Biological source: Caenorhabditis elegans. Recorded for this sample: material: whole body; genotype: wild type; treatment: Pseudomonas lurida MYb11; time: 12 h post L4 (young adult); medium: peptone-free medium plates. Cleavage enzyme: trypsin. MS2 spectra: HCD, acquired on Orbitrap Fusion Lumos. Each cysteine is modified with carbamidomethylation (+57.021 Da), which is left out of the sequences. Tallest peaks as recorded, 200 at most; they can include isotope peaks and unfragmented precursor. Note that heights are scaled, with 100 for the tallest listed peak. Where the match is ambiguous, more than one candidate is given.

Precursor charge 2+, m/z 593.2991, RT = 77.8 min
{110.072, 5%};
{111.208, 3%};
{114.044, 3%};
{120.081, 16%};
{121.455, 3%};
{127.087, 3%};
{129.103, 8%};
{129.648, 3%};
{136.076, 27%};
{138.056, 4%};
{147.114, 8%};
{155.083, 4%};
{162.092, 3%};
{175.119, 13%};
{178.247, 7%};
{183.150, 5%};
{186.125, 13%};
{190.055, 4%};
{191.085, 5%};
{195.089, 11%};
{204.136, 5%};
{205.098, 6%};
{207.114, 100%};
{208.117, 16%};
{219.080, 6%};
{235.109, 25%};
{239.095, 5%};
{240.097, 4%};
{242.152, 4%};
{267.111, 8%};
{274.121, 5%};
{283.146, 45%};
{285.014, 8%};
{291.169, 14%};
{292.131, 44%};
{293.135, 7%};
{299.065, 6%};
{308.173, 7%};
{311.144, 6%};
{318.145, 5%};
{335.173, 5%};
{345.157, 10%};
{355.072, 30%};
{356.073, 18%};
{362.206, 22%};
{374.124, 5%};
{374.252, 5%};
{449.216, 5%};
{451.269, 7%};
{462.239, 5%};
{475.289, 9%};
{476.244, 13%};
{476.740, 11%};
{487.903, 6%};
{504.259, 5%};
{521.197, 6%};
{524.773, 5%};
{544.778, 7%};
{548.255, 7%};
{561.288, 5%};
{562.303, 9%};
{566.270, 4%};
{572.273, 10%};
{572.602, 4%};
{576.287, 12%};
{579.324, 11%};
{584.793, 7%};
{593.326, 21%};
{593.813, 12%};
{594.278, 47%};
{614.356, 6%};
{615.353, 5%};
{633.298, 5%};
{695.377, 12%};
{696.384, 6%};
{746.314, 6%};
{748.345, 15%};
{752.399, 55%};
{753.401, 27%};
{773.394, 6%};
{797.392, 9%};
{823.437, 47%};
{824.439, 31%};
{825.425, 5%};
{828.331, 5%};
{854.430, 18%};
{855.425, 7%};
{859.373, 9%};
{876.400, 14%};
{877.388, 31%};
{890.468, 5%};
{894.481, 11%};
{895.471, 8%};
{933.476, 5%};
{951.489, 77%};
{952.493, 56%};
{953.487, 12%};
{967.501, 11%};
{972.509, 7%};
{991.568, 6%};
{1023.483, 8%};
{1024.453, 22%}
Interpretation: SFGAAGGYIAGSK
Confidence: 0.98
Other possibilities: none
Theoretical neutral mass: 1184.5826 Da
Backbone bonds with an ion: 10 of 12
Protein match: Serine palmitoyltransferase 2 (sptl-2, Q20375)
Organism: Caenorhabditis elegans
Neutral mass: 1184.584 Da
Marked peaks: 120.081: Imm-F, 129.103: y1-H2O, 136.076: Imm-Y, 147.114: y1, 205.098: internal-FG, 207.114: a2, 208.117: a2 13C, 235.109: b2, 242.152: internal-IAG, 274.121: b3-H2O, 291.169: y3, 292.131: b3, 293.135: b3 13C, 345.157: b4-H2O, 362.206: y4, 475.289: y5, 476.244: y11++, 548.255: b7, 584.793: prec-NH3++, 695.377: y7, 696.384: y7 13C, 752.399: y8, 753.401: y8 13C, 823.437: y9, 824.439: y9 13C, 894.481: y10, 933.476: y11-H2O, 951.489: y11, 952.493: y11 13C